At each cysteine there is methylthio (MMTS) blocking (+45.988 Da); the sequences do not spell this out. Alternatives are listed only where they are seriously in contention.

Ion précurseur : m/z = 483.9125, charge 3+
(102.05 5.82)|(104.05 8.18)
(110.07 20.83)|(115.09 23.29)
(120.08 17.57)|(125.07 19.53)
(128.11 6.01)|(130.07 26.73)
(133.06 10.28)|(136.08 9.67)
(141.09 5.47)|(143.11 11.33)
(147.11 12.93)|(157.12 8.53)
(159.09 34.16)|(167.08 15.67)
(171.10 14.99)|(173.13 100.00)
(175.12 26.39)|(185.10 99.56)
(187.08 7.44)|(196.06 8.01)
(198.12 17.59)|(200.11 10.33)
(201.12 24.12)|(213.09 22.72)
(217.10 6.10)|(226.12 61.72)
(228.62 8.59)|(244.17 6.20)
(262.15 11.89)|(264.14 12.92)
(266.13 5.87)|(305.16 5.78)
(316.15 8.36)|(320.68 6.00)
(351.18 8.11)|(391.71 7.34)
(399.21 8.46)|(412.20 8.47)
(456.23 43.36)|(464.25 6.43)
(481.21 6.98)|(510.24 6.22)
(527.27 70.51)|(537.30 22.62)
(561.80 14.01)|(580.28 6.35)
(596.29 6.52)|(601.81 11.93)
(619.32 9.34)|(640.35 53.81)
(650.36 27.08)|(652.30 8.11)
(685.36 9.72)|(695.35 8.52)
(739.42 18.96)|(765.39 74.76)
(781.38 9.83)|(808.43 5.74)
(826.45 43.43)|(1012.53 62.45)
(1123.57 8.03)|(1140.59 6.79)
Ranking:
#1 DPPQWSVLAGHSR	99%
Mods: none
Theoretical neutral mass: 1448.7161 Da
Backbone bonds with an ion: 11 of 12
Protein: Talin-1 (TLN1, P54939)
Protein positions: 1625-1637
Taxon: Gallus gallus
Observed mass: 1448.716 Da
Order taken from the database: D1-P2
Fragment matches:
527.27  y5
1012.53  y9
640.35  y6
826.45  y8
456.23  y4
159.09  W immonium
175.12  y1
213.09  b2
110.07  H immonium
739.42  y7
561.80  y10-H2O^2+
264.14  y5^2+
262.15  y2
200.11  y3^2+
619.32  y11^2+
228.62  y4^2+
695.35  internal PPQWSV
412.20  internal PQW
399.21  y3
1123.57  y10-NH3
1140.59  y10
596.29  internal PPQWS
510.24  y5-NH3
320.68  y6^2+

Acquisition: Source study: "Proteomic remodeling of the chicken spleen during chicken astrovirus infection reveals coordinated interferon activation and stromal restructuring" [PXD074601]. Sample species: Gallus gallus. Recorded for this sample: strain: specific-pathogen-free White Leghorn; material: spleen; time: 4 days post-infection. The digesting enzyme was trypsin. Acquired on Q Exactive.